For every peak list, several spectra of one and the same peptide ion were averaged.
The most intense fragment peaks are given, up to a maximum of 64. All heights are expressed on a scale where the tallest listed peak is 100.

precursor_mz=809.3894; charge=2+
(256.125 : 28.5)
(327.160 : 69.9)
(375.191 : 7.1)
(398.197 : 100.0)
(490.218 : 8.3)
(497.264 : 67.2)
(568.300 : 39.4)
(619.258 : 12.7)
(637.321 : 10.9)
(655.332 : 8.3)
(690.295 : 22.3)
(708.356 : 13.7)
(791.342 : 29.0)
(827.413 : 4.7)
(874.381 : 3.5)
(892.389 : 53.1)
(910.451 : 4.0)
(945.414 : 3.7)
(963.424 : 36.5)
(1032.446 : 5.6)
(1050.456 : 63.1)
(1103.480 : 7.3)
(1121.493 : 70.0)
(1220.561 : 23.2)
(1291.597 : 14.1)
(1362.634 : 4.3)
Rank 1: (+42.01)-AAAAAVASATTAEDEAR
Conf.: confident
Next best: none found
Modified residues: acetylation on the N-terminus | Molecular formula: C65H108N20O28 | Calculated mass: 1616.7642 Da | Intensity explained: 100% | Bond coverage: 12 of 16 | Residues whose order the peaks leave open: A1-A3, E15-R17
Fragment matches: 375.191 y3, 490.218 y4, 619.258 y5, 690.295 y6, 791.342 y7, 892.389 y8, 963.424 y9, 1050.456 y10, 1121.493 y11, 1220.561 y12, 1291.597 y13, 1362.634 y14, 256.125 b3, 327.160 b4, 398.197 b5, 497.264 b6, 568.300 b7, 655.332 b8, 827.413 b10, 874.381 y8-H2O, 945.414 y9-H2O, 1032.446 y10-H2O, 1103.480 y11-H2O, 637.321 b8-H2O, 708.356 b9-H2O, 910.451 b11-H2O

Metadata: This sample is of Zea mays origin. Tandem mass spectra were obtained by CID.